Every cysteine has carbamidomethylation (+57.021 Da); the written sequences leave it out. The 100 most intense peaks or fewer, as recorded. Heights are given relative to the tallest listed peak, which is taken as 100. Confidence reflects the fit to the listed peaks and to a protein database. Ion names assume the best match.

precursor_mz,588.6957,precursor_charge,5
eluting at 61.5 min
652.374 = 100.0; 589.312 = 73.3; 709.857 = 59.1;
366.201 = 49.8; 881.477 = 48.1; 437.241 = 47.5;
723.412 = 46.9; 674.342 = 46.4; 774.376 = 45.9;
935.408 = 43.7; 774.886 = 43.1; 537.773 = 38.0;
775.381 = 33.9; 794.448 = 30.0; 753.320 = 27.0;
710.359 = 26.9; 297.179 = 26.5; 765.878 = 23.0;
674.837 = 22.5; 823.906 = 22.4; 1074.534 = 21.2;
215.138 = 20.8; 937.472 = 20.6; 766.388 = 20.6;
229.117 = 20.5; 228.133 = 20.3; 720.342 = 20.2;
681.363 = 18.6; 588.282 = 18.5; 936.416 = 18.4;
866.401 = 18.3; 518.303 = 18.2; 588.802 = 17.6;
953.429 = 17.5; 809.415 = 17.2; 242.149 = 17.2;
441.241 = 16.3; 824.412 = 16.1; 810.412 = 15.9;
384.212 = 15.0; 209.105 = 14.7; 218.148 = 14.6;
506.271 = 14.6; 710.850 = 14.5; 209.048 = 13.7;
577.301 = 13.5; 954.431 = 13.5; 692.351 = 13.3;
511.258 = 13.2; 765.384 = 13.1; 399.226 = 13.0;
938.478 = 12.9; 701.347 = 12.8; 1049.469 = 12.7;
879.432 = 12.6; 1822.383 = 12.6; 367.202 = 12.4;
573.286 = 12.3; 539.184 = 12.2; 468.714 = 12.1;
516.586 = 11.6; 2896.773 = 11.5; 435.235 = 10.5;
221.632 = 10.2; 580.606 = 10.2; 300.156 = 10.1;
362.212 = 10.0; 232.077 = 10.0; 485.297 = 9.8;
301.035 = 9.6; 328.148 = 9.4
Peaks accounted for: 518.303 (y5); 681.363 (y6); 809.415 (y7); 937.472 (y8); 1074.534 (y9); 537.773 (y9²⁺); 573.286 (y10²⁺); 674.342 (y12²⁺); 709.857 (y13²⁺); 774.376 (y14²⁺); 516.586 (y14³⁺); 823.906 (y15²⁺); 215.138 (b2); 753.320 (b7); 866.401 (b8); 953.429 (b9); 701.347 (y13-NH3²⁺); 765.384 (y14-H2O²⁺); 765.878 (y14-NH3²⁺); 935.408 (b9-H2O); 1049.469 (b10-NH3); 228.133 (internal-LN); 229.117 (internal-DI); 242.149 (internal-LQ); 300.156 (internal-VEA); 710.359 (y13²⁺ M+1); 810.412 (y7 M+1); 824.412 (y15²⁺ M+1); 936.416 (b9-H2O M+1); 938.478 (y8 M+1); 954.431 (b9 M+1)
Assignment: TLNHGDDISLQVVEATTAHQQYGTGRK (confidence 99%)
Calculated monoisotopic mass: 2938.4533 Da
Intensity explained: 43%
From protein: Uncharacterized protein (NITMOv2_1768, A0A0K2GB67)
Organism: Nitrospira moscoviensis
Observed mass: 2938.442 Da
Order not shown by the fragments: T1-L2, N3-D7, L10-V12, G23-K27

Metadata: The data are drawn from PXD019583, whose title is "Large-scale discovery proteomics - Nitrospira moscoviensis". The sample is from Nitrospira moscoviensis. Sample details: run type: fraction series; strain: M-1; genome: NZ_CP011801.1; material: cells; medium: NOB mineral salts medium with nitrite; setting: membrane bioreactor, steady state; extract: soluble protein fraction, high pH reversed-phase fractionated; fraction: high pH fraction 4. The enzyme used for digestion was trypsin. Mass spectrometer: Q Exactive.